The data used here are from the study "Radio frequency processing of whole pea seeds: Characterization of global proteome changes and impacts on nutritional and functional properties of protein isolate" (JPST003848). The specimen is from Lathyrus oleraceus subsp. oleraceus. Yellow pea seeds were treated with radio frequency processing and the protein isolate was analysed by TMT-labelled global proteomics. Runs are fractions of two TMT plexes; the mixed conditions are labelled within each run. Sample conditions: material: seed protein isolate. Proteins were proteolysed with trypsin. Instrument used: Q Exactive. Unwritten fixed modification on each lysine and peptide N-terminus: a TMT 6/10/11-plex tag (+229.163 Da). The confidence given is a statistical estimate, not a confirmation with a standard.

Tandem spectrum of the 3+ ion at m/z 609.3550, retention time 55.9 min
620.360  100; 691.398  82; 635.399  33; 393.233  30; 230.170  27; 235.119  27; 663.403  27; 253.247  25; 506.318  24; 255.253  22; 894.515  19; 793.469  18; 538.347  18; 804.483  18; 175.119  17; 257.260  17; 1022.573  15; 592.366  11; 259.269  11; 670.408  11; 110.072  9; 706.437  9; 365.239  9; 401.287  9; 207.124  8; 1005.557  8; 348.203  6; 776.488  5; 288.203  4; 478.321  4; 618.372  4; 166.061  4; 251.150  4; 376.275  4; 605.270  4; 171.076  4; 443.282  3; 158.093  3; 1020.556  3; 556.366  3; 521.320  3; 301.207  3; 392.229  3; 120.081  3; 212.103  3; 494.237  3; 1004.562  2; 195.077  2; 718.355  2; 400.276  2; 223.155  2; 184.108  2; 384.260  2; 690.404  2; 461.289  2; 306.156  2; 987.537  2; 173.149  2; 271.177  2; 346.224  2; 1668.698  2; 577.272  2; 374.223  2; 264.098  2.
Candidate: YLNAIQTSAPHLLR - very high
Mods: only the fixed ones
Calculated monoisotopic mass: 1825.0413 Da
Mass error: +1.0 ppm
Intensity explained: 79%
Bond coverage: 13 of 13
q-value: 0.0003
Peak labels:
620.360 b_3
691.398 b_4
635.399 y_5
393.233 b_1
230.170 whole tag
235.119 PH internal
663.403 a_4
506.318 b_2
894.515 y_8
793.469 y_7
538.347 y_4
804.483 b_5
175.119 y_1
1022.573 y_9
592.366 a_3
110.072 H immonium
706.437 y_6
365.239 a_1
401.287 y_3
207.124 PH-CO internal
1005.557 y_9-NH3
348.203 PHL internal
776.488 a_5
288.203 y_2
478.321 a_2
618.372 y_5-NH3
251.150 HL internal
158.093 y_1-NH3
521.320 y_4-NH3
1004.562 y_9-H2O
223.155 HL-CO internal
384.260 y_3-NH3
461.289 PHLL internal
306.156 APH internal
271.177 y_2-NH3